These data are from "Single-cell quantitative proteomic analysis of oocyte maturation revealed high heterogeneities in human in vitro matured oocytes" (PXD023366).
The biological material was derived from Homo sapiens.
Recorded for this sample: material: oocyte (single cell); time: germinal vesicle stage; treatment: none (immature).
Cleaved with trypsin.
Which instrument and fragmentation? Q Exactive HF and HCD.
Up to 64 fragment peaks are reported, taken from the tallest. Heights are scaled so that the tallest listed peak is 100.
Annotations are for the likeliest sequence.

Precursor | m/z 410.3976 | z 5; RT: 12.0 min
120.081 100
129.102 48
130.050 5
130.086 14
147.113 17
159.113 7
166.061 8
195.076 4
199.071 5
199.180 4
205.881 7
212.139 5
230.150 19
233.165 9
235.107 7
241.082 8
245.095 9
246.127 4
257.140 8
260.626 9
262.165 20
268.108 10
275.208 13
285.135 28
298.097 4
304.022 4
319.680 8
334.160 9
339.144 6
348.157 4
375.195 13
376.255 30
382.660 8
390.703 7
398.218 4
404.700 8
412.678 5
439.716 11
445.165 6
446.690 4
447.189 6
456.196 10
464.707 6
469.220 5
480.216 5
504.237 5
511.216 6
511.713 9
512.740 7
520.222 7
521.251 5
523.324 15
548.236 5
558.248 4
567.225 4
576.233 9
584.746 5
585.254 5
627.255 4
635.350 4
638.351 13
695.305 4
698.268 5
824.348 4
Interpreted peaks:
147.113 → y1 +K
275.208 → y2 +K
376.255 → y3 +T
523.324 → y4 +F
262.165 → y4(2+)
638.351 → y5 +D
319.680 → y5(2+)
398.218 → b3 +LFH
558.248 → b4 +C[+57.0215]
404.700 → b6(2+) +LH
469.220 → b7(2+) +E
512.740 → b8(2+) +S
129.102 → y1-18
130.086 → y1-17
375.195 → y6-18(2+)
439.716 → y7-18(2+)
504.237 → y8-17(2+)
233.165 → a2
212.139 → internal-TK-18
230.150 → internal-TK
257.140 → internal-FH-28
285.135 → internal-FH
298.097 → internal-HC[+57.0215]
445.165 → internal-FHC[+57.0215]
548.236 → internal-HC[+57.0215]LH
120.081 → F immonium
Proposed sequence: LFHC[+57.0215]LHESQEEDFTKK
Assignment confidence: 99%
Chemical formula: C90H134N24O29S
Calculated monoisotopic mass: 2046.9469 Da
Intensity explained: 64%
Precursor neutral mass: 2046.952 Da